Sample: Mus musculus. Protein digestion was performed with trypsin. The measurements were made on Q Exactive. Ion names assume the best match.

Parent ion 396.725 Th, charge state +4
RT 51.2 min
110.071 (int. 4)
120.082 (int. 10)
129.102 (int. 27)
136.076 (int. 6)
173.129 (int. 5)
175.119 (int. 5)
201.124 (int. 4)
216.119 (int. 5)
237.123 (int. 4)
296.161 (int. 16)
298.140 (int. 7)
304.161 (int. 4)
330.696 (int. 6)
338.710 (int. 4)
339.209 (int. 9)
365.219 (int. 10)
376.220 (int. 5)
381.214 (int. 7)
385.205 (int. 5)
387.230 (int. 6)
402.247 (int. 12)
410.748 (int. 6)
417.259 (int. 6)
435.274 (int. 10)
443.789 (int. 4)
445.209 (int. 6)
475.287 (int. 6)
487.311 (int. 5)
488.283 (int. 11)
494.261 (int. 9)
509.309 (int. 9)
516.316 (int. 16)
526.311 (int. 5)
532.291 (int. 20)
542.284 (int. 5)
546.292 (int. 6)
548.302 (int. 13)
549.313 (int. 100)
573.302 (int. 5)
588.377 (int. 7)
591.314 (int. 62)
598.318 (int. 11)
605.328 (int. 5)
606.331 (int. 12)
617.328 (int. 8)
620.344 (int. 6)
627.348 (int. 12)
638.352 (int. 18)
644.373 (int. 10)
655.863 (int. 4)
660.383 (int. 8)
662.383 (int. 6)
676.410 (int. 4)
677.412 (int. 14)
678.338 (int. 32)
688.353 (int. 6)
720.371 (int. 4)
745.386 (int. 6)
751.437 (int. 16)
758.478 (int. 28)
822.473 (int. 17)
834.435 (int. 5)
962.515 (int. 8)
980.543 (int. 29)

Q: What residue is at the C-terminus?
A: Lysine, i.e. K.

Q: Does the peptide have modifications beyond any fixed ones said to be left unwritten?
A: Negative.

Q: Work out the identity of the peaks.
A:
- 381.214: y3
- 509.309: y4
- 638.352: y5
- 751.437: y6
- 376.220: y6++
- 822.473: y7
- 980.543: y9
- 598.318: y11++
- 129.102: y1-H2O
- 201.124: y2-NH3
- 620.344: y5-H2O
- 546.292: y10-NH3++
- 745.386: b7-NH3
- 120.082: imm. F
- 136.076: imm. Y

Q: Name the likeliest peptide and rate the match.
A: IFKSQGTALEKYAK - 99%

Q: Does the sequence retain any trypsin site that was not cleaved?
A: The chain stayed uncut after K3 and K11, which makes 2.

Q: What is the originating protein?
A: Malate dehydrogenase, cytoplasmic (Mdh1, P14152), residues 108 to 121.